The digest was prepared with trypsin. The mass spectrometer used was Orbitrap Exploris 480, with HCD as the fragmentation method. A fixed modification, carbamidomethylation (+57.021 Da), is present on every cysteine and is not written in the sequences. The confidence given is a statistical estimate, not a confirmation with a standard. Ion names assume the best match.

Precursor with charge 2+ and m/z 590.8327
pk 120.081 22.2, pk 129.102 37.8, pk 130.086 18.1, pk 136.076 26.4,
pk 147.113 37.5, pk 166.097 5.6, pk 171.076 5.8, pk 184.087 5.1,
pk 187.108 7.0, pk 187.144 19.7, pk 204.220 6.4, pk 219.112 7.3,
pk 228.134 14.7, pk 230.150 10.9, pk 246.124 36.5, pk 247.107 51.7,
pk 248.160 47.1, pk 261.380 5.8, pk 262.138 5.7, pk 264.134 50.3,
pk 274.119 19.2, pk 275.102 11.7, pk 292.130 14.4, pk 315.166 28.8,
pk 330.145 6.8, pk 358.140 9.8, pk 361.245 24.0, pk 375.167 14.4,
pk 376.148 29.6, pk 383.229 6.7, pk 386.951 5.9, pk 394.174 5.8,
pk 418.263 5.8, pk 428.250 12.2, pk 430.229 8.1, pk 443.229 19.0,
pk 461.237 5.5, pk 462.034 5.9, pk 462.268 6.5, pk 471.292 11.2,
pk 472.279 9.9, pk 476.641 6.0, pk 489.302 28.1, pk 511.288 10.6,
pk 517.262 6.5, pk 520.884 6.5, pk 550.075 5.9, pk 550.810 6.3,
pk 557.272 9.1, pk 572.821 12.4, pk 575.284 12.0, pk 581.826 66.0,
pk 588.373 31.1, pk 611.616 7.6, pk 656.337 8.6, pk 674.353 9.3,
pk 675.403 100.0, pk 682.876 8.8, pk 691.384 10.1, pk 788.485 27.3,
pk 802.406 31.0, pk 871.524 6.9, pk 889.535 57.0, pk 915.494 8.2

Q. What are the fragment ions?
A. 129.102 = y1-H2O, 130.086 = y1-NH3, 136.076 = imm Y, 147.113 = y1, 187.108 = internal-SV, 228.134 = internal-VQ, 230.150 = y2-H2O, 248.160 = y2, 264.134 = a2, 274.119 = b2-H2O, 275.102 = b2-NH3, 292.130 = b2, 315.166 = internal-SVQ, 361.245 = y3, 375.167 = b3-H2O, 376.148 = b3-NH3, 428.250 = internal-LSVQ, 471.292 = y4-H2O, 472.279 = y4-NH3, 489.302 = y4, 575.284 = b5-H2O, 581.826 = parent-H2O++, 588.373 = y5, 674.353 = b6-H2O, 675.403 = y6, 788.485 = y7, 802.406 = b7-H2O, 871.524 = y8-H2O, 889.535 = y8, 915.494 = b8-H2O

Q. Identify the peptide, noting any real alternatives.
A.
1. QYTLSVQITK	0.99

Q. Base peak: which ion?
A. The peak at m/z 675.403 is y6: the last 6 residues (SVQITK), charge 1+.